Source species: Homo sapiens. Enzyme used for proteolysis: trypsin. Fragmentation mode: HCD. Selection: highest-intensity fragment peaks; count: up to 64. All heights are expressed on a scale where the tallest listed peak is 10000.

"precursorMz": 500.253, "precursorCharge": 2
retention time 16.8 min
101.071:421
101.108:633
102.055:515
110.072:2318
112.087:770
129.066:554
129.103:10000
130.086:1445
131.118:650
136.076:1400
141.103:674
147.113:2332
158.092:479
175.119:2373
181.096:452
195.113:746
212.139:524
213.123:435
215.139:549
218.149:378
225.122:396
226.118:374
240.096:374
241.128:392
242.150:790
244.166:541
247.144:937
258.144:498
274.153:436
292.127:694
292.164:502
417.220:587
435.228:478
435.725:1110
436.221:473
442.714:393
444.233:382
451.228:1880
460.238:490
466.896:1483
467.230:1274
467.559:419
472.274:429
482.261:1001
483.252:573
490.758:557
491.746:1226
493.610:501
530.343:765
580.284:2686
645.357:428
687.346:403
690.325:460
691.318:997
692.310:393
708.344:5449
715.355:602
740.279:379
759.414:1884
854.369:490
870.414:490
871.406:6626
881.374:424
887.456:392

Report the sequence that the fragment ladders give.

The precursor is at m/z 500.253, its charge is 2+, and its neutral mass is 998.491 Da.

Beginning at water plus a proton (19.018), read the y ions from the C-terminus:
y1 175.119: +156.101 = R
y3 417.220: +242.101 = a gap consistent with N + Q
y4 580.284: +163.064 = Y
y5 708.344: +128.060 = Q
y6 871.406: +163.062 = Y
Subtracting the last y ion from MH+: 128.09 = K

Combined: KYQY[242.101 Da]R. These steps give only the mass of each gap.

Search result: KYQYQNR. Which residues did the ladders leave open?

Gap 242.101 -> QN (242.102)
Peptide mass: 998.493 Da (calculated).

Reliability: confident, 99%
Assignments: 871.406 [y6+], 708.344 [y5+], 580.284 [y4+], 175.119 [y1+], 136.076 [immonium Y], 491.746 [prec-NH3++], 691.318 [y5-NH3+], 112.087 [immonium R-NH3], 101.108 [a1+], 417.220 [y3+], 292.164 [b2+], 158.092 [y1-NH3+], 274.153 [b2-H2O+], 101.071 [immonium Q]